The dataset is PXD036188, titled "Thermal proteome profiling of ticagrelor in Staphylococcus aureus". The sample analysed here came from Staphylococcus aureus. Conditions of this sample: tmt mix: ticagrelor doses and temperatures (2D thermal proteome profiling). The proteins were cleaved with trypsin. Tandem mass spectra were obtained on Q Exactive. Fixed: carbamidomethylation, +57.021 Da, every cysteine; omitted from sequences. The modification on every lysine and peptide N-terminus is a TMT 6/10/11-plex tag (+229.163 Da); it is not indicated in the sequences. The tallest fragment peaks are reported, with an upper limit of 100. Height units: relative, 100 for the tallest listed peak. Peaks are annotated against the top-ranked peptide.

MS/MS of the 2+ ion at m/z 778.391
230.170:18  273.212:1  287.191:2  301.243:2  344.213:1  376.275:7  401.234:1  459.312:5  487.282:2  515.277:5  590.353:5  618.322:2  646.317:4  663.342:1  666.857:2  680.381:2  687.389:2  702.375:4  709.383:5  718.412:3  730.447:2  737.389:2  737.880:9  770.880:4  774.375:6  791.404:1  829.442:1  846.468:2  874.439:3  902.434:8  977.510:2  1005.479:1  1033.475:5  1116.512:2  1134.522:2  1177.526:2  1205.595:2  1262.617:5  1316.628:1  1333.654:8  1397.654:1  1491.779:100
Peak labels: 376.275 -> y1 +K, 287.191 -> b1 +G, 344.213 -> b2 +G, 401.234 -> b3 +G, 515.277 -> b4 +N, 646.317 -> b5 +M, 774.375 -> b6 +Q, 902.434 -> b7 +Q, 1033.475 -> b8 +M, 459.312 -> y2-CH4SO, 590.353 -> y3-CH4SO, 718.412 -> y4-CH4SO, 846.468 -> y5-CH4SO, 977.510 -> y6-CH4SO, 1205.595 -> y9-CH4SO, 1116.512 -> b9-CH4SO, 487.282 -> a4, 618.322 -> a5, 874.439 -> a7, 1005.479 -> a8, 230.170 -> tag ion
Leading candidate: GGGNMQQMM[Oxidation]K 0.95
Elemental formula: C57[13C]8H112N16[15N]2O19S3
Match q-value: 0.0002
Protein match: Nucleoid-associated protein SAV0479 (SAV0479, P67262)
Position in protein: 3-12
Protein's organism: Staphylococcus aureus
Stretches of unproven order: none